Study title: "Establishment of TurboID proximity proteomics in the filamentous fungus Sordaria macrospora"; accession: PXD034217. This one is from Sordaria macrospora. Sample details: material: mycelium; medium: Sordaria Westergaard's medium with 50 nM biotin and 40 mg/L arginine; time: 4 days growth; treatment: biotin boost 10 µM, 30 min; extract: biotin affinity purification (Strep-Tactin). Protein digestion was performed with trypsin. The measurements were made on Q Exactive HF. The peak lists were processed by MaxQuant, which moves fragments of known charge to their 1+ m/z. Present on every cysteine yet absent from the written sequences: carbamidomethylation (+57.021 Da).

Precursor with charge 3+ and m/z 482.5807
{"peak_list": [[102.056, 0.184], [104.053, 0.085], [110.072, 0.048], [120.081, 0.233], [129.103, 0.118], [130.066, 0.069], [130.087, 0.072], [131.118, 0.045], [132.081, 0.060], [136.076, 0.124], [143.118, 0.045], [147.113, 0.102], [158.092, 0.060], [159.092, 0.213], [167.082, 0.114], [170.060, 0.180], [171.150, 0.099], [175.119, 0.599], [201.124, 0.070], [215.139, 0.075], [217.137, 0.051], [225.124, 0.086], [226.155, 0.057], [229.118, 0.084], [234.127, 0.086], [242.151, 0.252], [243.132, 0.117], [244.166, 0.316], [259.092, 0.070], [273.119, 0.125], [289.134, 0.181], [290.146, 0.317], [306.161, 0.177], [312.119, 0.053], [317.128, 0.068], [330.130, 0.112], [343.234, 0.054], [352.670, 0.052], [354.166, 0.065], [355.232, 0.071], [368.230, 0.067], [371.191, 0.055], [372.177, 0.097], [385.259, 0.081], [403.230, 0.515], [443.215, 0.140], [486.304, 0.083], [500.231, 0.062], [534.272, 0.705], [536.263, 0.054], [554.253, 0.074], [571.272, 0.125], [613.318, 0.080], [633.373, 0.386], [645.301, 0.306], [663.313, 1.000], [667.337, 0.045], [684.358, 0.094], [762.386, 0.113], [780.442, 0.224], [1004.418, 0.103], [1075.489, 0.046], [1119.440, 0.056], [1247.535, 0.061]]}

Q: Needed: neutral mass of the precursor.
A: That works out to 1444.720 Da: (m/z − 1.00728) × 3.

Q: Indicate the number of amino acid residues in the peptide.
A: 12 amino acid residues.

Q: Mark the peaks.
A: 175.119 is y1 | 290.146 is y2 | 403.230 is y3 | 534.272 is y4 | 663.313 is y5 | 762.386 is y6 | 242.151 is b2 | 355.232 is b3 | 613.318 is b5 | 684.358 is b6 | 158.092 is y1-NH3 | 273.119 is y2-NH3 | 645.301 is y5-H2O | 225.124 is b2-NH3 | 667.337 is b6-NH3 | 201.124 is int VE-CO | 215.139 is int LE-CO | 229.118 is int VE | 243.132 is int LE | 259.092 is int EE | 312.119 is int EEA-H2O | 330.130 is int EEA | 354.166 is int LEE-H2O | 371.191 is int QLE | 372.177 is int LEE | 443.215 is int LEEA | 102.056 is E immonium | 104.053 is M immonium

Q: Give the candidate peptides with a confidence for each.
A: {"IQLEEAVEMIDR": 0.99}

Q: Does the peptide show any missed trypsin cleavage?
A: It has none.

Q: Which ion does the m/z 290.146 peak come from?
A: Ion y2 is the peak at m/z 290.146: the last 2 residues (DR), charge 1+.